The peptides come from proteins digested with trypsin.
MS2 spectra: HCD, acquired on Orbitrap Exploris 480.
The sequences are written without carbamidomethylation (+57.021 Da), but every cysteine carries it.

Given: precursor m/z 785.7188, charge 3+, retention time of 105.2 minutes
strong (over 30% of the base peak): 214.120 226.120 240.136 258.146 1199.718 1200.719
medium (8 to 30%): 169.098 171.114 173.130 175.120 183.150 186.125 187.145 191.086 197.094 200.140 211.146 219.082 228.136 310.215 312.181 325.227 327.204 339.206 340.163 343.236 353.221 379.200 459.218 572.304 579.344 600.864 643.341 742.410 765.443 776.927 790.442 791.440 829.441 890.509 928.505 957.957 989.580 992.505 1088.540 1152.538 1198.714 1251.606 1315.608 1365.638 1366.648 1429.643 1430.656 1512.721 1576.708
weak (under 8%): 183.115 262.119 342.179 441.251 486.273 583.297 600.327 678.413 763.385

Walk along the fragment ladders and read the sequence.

The 3+ precursor at m/z 785.7188 corresponds to a neutral mass of 2354.135 Da.

The y series goes from the C-terminus, and its starting value is water plus a proton (19.018):
y1 175.120: +156.102 = R
y2 312.181: +137.061 = H
y3 459.218: +147.037 = M(+15.99)
y4 572.304: +113.086 = L/I
y5 643.341: +71.037 = A
y6 742.410: +99.069 = V
y7 829.441: +87.031 = S
y8 992.505: +163.064 = Y
y9 1152.538: +160.033 = C(+57.02)
y10 1315.608: +163.070 = Y
y11 1429.643: +114.035 = N
y12 1576.708: +147.065 = F
Delta mass, final y ion to intact peptide (MH+): 778.43 = a gap, left open

Take a proton (1.007) as the start and read the b series from the N-terminus:
b2 214.120: +213.113 = a gap (could be G + R, or N + V, in either order)
b3 327.204: +113.084 = L/I
b4 441.251: +114.047 = N

Across the two ladders, b 441.251 to the complement of y 1576.708: 338.19 = a gap, left open

Reading, N- to C-terminus: <gap 213.113>LN<gap 338.19>FNYCYSVALM[Oxidation]HR (unresolved stretches are given as masses). I and L are not distinguished.

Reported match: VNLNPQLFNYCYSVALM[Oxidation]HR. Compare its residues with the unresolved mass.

The gap of 213.113 is VN, calculated 213.111.
The gap of 338.19 is PQL, calculated 338.195.
The peptide's calculated mass is 2354.130 Da.

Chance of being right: 99%
Matched peaks:
175.120,y1
186.125,a2
197.094,b2-NH3
214.120,b2
240.136,internal SVA-H2O
258.146,internal SVA
312.181,y2
327.204,b3
339.206,internal PQL
340.163,internal NPQ
342.179,internal NLN
441.251,b4
459.218,y3
486.273,internal PQLF
572.304,y4
579.344,y5-CH4SO
643.341,y5
678.413,y6-CH4SO
742.410,y6
763.385,internal PQLFNY
765.443,y7-CH4SO
829.441,y7
928.505,y8-CH4SO
957.957,y15 2+
992.505,y8
1088.540,y9-CH4SO
1152.538,y9
1251.606,y10-CH4SO
1315.608,y10
1429.643,y11
1430.656,y11 M+1
1512.721,y12-CH4SO
1576.708,y12